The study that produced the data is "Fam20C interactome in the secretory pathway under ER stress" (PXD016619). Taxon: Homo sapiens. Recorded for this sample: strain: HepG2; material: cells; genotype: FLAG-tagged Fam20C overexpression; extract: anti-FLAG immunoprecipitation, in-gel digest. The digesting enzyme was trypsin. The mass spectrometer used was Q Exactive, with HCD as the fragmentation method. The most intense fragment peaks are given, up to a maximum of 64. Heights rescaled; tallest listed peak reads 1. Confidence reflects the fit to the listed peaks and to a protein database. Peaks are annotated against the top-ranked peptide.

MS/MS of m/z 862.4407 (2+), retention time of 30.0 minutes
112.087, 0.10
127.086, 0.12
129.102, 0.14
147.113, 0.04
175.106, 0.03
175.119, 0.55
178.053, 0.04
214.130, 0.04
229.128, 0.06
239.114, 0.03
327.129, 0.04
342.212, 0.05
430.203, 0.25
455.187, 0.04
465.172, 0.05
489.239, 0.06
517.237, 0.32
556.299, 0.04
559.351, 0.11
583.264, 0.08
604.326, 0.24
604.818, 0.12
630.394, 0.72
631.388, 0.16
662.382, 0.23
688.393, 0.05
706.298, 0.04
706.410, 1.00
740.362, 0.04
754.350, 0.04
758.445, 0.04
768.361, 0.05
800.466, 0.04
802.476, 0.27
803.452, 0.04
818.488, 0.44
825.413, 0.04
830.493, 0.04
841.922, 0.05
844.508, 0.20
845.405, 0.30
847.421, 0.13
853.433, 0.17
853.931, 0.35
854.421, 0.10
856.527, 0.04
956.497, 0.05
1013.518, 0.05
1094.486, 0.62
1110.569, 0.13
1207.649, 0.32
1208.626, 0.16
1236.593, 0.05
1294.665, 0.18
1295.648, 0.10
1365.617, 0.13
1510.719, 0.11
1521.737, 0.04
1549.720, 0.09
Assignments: 175.119 [y1 +R], 559.351 [y5], 630.394 [y6 +A], 1013.518 [y11], 1110.569 [y12 +P], 1207.649 [y13 +P], 604.326 [y13²⁺], 1294.665 [y14 +S], 1510.719 [y16 +SE], 214.130 [b1 +(+57.02)-R], 430.203 [b3 +SE], 517.237 [b4 +S], 768.361 [b7 +PPG], 1094.486 [b11], 583.264 [b12²⁺ +A], 1365.617 [b14 +SL], 229.128 [y2-NH3], 342.212 [y3-NH3], 847.421 [b8-H2O], 489.239 [a4], 740.362 [a7], 853.433 [precursor-H2O²⁺], 853.931 [precursor-NH3²⁺], 327.129 [int PGGD], 112.087 [immonium R-NH3]
Candidates:
- (+57.02)-RSESPPGPGGDASLLAR [80%]
- RSE(+57.02)SPPGPGGDASLLAR [5%]
- something else [15%]